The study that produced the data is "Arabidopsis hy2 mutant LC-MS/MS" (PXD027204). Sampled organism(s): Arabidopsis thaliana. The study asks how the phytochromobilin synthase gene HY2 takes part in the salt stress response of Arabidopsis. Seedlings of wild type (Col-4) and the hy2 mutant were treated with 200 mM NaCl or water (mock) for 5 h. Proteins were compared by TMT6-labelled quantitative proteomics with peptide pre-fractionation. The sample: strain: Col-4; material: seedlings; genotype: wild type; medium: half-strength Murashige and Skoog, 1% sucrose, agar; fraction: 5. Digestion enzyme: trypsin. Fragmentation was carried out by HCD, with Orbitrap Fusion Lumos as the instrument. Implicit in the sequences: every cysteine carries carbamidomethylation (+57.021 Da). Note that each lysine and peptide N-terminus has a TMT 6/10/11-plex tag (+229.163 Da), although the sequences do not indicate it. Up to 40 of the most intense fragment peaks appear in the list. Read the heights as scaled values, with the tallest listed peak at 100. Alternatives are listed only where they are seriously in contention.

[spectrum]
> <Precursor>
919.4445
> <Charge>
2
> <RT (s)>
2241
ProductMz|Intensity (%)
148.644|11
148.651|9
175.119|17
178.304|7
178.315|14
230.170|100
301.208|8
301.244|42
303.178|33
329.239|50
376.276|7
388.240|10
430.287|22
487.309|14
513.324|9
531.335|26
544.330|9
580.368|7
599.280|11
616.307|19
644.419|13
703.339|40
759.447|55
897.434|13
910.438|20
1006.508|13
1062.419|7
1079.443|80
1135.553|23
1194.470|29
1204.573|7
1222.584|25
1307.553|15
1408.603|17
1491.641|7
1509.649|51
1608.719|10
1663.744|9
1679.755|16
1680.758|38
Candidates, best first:
#1 VTTLDCSESPSEAGR - almost certain, 99%
Precursor mass error: +1.0 ppm
Intensity explained: 80%
Observed mass: 1836.874 Da
What each peak is:
mz,ion
175.119,y1
303.178,y3
616.307,y6
703.339,y7
1079.443,y10
1194.470,y11
1307.553,y12
1408.603,y13
1509.649,y14
329.239,b1
430.287,b2
531.335,b3
644.419,b4
759.447,b5
1006.508,b7
1135.553,b8
1222.584,b9
599.280,y6-NH3
1062.419,y10-NH3
1491.641,y14-H2O
513.324,b3-H2O
1204.573,b9-H2O
301.244,a1
910.438,parent-H2O^2
230.170,intact tag